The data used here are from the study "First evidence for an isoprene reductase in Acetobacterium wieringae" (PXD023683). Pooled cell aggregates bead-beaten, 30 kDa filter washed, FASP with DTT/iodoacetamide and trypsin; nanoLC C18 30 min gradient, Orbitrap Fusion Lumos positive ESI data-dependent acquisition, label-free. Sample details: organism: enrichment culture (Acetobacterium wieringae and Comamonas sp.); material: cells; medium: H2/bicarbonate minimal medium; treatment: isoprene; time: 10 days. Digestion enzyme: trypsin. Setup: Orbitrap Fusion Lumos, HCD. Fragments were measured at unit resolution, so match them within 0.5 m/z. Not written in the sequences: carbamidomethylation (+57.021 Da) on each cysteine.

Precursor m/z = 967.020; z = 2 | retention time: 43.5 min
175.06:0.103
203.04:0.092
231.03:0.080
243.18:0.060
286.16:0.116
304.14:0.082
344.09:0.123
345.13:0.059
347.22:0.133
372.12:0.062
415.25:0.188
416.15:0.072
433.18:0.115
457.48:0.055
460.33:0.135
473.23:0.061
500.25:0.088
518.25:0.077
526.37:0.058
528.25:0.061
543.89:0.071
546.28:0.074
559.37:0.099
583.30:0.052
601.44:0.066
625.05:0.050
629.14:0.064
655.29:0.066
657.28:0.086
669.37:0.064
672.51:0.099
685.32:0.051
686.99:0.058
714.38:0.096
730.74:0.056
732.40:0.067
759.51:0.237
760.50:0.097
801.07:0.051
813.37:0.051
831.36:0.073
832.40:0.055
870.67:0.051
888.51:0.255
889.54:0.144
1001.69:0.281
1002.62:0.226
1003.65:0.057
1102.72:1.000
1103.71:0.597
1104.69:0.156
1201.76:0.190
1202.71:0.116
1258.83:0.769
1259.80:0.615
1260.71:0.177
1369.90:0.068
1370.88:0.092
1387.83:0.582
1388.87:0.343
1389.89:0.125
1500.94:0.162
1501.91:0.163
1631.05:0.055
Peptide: AMTELEGVTLESIVIATR (near certain, 99%)
Modifications: none | Theoretical neutral mass: 1932.0238 Da | Bonds covered: 14 of 17 | Observed mass: 1932.025 Da | Order taken from the database: A1-M2, A16-R18
Fragment annotation:
175.06,y1 or a2
203.04,b2
286.16,b3-18
304.14,b3
347.22,y3
415.25,b4-18
433.18,b4
460.33,y4
518.25,a5
528.25,b5-18
546.28,b5
559.37,y5
601.44,y11^2
657.28,b6-18
672.51,y6
714.38,b7-18
732.40,b7
759.51,y7
760.50,y7 iso1
813.37,b8-18
831.36,b8
870.67,y8-18
888.51,y8
889.54,y8 iso1
1001.69,y9
1002.62,y9 iso1
1102.72,y10
1103.71,y10 iso1
1201.76,y11
1202.71,y11 iso1
1258.83,y12
1259.80,y12 iso1
1369.90,y13-18
1370.88,y13-17
1387.83,y13
1388.87,y13 iso1
1500.94,y14
1501.91,y14 iso1